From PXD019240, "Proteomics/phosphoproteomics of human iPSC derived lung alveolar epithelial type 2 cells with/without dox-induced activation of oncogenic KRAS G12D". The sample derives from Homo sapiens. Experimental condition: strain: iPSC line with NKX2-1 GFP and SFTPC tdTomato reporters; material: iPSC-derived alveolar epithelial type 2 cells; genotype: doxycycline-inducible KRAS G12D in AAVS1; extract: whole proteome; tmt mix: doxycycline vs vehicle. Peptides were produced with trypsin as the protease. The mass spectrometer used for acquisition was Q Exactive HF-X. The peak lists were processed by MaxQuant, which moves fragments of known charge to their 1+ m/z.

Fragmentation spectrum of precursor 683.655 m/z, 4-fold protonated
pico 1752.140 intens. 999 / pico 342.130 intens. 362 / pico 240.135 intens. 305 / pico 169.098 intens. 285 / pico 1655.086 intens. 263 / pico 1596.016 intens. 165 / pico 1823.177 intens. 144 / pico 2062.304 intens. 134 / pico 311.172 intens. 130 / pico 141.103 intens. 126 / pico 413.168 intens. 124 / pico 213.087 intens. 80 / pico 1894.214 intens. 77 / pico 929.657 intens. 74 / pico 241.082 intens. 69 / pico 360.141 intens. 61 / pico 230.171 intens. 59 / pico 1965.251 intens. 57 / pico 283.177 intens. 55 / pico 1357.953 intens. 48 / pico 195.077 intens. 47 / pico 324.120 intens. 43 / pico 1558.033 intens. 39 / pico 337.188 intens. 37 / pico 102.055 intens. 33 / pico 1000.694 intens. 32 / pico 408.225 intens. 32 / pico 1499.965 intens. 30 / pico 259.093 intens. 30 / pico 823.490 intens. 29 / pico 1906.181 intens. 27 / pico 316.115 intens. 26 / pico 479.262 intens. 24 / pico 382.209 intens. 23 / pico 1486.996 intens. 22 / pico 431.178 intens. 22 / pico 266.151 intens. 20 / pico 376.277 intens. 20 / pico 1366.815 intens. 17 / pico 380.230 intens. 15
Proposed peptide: [Acetyl]-SETAPAAPAAAPPAEK[TMT6plex]APVK[TMT6plex]K[TMT6plex] (0.99)
Modifications: acetylation on the N-terminus, a TMT 6/10/11-plex tag on K16, a TMT 6/10/11-plex tag on K20 and a TMT 6/10/11-plex tag on K21; Formula: C115[13C]12H210N27[15N]3O35; Explained intensity: 87%; Bonds covered: 15 of 20; Source protein: Histone H1.2 (H1-2, P16403)
Identified fragments: 376.277 [y(1)] | 929.657 [y(4)] | 1000.694 [y(5)] | 1357.953 [y(6)] | 1486.996 [y(7)] | 1558.033 [y(8)] | 1655.086 [y(9)] | 1752.140 [y(10)] | 1823.177 [y(11)] | 1894.214 [y(12)] | 1965.251 [y(13)] | 2062.304 [y(14)] | 259.093 [b(2)] | 360.141 [b(3)] | 431.178 [b(4)] | 241.082 [b(2)-H2O] | 342.130 [b(3)-H2O] | 413.168 [b(4)-H2O] | 102.055 [a(1)] | 141.103 [internal AP-CO] | 169.098 [internal AP] | 240.135 [internal APA] | 266.151 [internal APP] | 311.172 [internal APAA] | 337.188 [internal PAAP] | 408.225 [internal PAAPA] | 479.262 [internal PAAPAA] | 823.490 [internal PPAEK[TMT6plex]A] | 230.171 [whole tag]